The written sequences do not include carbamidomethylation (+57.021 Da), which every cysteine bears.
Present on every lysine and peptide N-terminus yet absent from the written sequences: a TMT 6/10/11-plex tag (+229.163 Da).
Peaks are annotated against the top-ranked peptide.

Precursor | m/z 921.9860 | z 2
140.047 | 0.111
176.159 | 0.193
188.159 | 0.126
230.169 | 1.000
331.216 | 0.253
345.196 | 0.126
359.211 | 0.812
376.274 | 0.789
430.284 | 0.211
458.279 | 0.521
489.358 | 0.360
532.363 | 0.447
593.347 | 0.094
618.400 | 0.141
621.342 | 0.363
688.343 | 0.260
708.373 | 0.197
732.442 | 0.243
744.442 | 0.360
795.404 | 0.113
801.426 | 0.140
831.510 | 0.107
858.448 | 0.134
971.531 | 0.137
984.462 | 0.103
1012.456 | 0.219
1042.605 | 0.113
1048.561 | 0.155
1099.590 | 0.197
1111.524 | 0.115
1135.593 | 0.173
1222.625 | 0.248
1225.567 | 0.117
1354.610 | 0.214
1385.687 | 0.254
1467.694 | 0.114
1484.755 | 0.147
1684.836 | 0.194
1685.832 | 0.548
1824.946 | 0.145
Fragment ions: y1 +K (376.27), y2 +L (489.36), y3 +E (618.40), y4 +N (732.44), y5 +V (831.51), y7 +GC (1048.56), y8 +S (1135.59), y9 +S (1222.63), y10 +Y (1385.69), y11 +V (1484.76), b1 +E (359.21), b2 +V (458.28), b3 +Y (621.34), b4 +S (708.37), b5 +S (795.40), b7 +GC (1012.46), b8 +V (1111.52), b9 +N (1225.57), b10 +E (1354.61), b11 +L (1467.69), a1 (331.22), a2 (430.28), a3 (593.35), a7 (984.46), tag ion (230.17)
Call: EVYSSGCVNELK (0.99)
Theoretical neutral mass: 1841.9599 Da
Intensity explained: 69%
Backbone bonds with an ion: 10 of 11
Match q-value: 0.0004
Order not shown by the fragments: G6-C7

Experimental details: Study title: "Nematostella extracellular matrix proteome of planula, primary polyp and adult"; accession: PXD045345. The sample comes from Nematostella vectensis. Sample details: material: decellularized mesoglea (extracellular matrix). Proteolytic enzyme: trypsin. Instrument | Q Exactive.